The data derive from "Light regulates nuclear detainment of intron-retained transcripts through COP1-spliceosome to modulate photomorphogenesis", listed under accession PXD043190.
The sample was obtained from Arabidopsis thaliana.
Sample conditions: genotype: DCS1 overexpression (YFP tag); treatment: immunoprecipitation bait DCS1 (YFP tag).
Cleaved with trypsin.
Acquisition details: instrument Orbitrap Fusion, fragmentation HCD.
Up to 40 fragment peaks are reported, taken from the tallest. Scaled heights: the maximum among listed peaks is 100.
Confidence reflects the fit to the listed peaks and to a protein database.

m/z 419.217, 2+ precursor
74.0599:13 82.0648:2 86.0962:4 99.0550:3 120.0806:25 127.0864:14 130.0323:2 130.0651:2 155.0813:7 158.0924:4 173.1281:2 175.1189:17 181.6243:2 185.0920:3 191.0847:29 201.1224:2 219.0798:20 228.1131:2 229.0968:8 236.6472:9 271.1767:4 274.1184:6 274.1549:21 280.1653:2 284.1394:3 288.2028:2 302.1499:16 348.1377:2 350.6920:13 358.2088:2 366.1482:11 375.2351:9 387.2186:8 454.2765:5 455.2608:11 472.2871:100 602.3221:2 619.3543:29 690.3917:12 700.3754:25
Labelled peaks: 472.29 = y4, 619.35 = y5, 191.08 = a2, 120.08 = imm. F, 219.08 = b2, 175.12 = y1, 302.15 = b3-CH4SO, 690.39 = y6, 366.15 = b3, 455.26 = y4-NH3, 236.65 = y4(2+), 375.24 = y3, 387.22 = prec-CH4SO(2+), 155.08 = b2-CH4SO, 454.28 = y4-H2O, 86.10 = imm. L/I, 271.18 = y2-NH3, 158.09 = y1-NH3, 185.09 = int. PS, 173.13 = int. SL-CO, 358.21 = y3-NH3, 288.20 = y2, 348.14 = b3-H2O, 201.12 = int. SL
Possible identities:
1. M(+15.99)AFPSLR (0.99)
Chemical formula: C37H60N10O10S
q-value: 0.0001
Precursor neutral mass: 836.419 Da
Residues whose order the peaks leave open: none